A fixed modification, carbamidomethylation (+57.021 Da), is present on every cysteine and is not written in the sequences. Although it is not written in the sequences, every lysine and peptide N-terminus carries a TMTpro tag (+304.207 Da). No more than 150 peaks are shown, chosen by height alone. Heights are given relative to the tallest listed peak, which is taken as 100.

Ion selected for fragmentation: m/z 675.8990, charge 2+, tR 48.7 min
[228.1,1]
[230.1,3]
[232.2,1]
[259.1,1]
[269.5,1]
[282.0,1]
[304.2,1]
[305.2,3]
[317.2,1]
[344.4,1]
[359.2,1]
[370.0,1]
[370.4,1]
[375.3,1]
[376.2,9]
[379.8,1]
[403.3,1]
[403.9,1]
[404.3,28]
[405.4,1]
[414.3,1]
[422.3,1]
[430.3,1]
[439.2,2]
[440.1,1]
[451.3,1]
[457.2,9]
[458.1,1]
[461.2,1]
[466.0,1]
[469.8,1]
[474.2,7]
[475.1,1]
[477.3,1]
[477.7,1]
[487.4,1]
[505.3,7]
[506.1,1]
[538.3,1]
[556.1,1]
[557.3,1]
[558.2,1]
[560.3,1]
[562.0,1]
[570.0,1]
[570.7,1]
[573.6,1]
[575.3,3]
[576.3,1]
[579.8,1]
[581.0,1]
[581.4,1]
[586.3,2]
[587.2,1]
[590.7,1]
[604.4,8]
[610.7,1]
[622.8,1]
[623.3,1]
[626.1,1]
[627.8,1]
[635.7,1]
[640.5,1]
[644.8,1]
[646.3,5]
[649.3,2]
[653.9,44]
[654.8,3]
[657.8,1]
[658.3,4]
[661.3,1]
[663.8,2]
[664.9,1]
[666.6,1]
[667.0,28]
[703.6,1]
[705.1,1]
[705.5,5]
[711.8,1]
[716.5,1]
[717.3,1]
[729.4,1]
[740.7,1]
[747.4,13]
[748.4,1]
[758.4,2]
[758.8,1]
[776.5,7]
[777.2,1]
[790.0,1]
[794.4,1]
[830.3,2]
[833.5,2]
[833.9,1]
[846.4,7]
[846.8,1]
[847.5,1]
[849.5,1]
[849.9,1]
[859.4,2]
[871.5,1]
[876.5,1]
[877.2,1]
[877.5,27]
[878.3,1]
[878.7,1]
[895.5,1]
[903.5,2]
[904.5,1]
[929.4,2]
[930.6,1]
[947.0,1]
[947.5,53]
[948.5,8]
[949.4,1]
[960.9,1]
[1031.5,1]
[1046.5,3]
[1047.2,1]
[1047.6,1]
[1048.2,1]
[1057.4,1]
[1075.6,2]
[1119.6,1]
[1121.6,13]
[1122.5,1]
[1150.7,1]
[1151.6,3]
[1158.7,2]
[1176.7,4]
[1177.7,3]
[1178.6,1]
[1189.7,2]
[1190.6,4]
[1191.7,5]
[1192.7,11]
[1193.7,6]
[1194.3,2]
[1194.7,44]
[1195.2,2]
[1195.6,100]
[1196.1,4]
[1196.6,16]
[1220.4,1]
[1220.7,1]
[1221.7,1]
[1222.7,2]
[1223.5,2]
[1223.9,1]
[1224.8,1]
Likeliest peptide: VTVTATPTTR, secure
Formula: C52[13C]7H104N14[15N]2O19; Calculated monoisotopic mass: 1349.7839 Da; Share of listed intensity explained: 41%; Cleavages seen: 8 of 9; Organism: Streptomyces formicae; Order not shown by the fragments: P7-T8
Peak annotations: y4 = 474.2, y5 = 575.3, y6 = 646.3, y7 = 747.4, y8 = 846.4, y9 = 947.5, b1 = 404.3, b2 = 505.3, b3 = 604.4, b4 = 705.5, b5 = 776.5, b6 = 877.5, b8 = 1075.6, b9 = 1176.7, y4-NH3 = 457.2, y9-H2O = 929.4, b3-H2O = 586.3, a1 = 376.2, precursor-H2O^2 = 667.0, b1 isotope = 405.4, y4-NH3 isotope = 458.1, y4 isotope = 475.1, y5 isotope = 576.3, b3-H2O isotope = 587.2, y7 isotope = 748.4, b6 isotope = 878.3, y9-H2O isotope = 930.6, y9 isotope = 948.5, b9 isotope = 1177.7

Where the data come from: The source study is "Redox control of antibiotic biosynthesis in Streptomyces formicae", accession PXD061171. The sample derives from Streptomyces formicae. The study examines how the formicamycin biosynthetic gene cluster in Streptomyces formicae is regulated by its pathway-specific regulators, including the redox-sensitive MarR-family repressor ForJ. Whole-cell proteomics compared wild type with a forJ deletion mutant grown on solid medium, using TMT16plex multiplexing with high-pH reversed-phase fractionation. Sample details: material: whole-cell biomass; medium: SFM agar; time: 5 days growth. Peptides were produced with trypsin as the protease. How were the spectra acquired? On Orbitrap Eclipse, using CID. Fragments were measured at unit resolution, so match them within 0.5 m/z.